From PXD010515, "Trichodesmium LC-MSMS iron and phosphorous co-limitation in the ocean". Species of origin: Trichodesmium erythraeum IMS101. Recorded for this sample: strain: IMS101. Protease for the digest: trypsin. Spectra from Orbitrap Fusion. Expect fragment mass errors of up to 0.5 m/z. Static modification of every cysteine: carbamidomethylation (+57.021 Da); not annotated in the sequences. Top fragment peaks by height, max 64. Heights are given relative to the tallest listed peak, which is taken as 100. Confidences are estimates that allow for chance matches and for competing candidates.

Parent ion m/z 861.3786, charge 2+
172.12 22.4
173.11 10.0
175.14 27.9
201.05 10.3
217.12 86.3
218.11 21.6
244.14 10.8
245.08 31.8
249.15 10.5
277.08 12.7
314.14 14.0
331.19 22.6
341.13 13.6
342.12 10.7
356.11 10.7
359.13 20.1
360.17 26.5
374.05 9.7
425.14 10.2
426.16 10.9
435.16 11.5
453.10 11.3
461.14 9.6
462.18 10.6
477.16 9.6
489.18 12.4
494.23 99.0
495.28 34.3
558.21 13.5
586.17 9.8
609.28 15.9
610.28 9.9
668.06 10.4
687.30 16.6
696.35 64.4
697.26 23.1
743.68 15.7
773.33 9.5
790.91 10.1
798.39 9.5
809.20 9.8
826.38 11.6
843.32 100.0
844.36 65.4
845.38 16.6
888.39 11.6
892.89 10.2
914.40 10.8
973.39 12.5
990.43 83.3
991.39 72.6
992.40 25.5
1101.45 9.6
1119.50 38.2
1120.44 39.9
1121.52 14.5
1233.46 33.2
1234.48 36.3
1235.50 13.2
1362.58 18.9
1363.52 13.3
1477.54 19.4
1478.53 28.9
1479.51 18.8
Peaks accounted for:
mz,ion
175.14,y1
331.19,y3
494.23,y4
609.28,y5
696.35,y6
843.32,y7
990.43,y8
1119.50,y9
1233.46,y10
1362.58,y11
1477.54,y12
245.08,b2
360.17,b3
489.18,b4
314.14,y3-NH3
477.16,y4-NH3
826.38,y7-NH3
973.39,y8-NH3
1101.45,y9-H2O
586.17,b5-NH3
217.12,a2
461.14,a4
495.28,y4 13C
697.26,y6 13C
844.36,y7 13C
1363.52,y11 13C
Peptide call: MLDENEFFSDYGVR, very strong, 99%
Chemical formula: C76H108N18O26S
Monoisotopic mass: 1720.7403 Da
Error: +1.4 ppm
Protein's organism: Trichodesmium erythraeum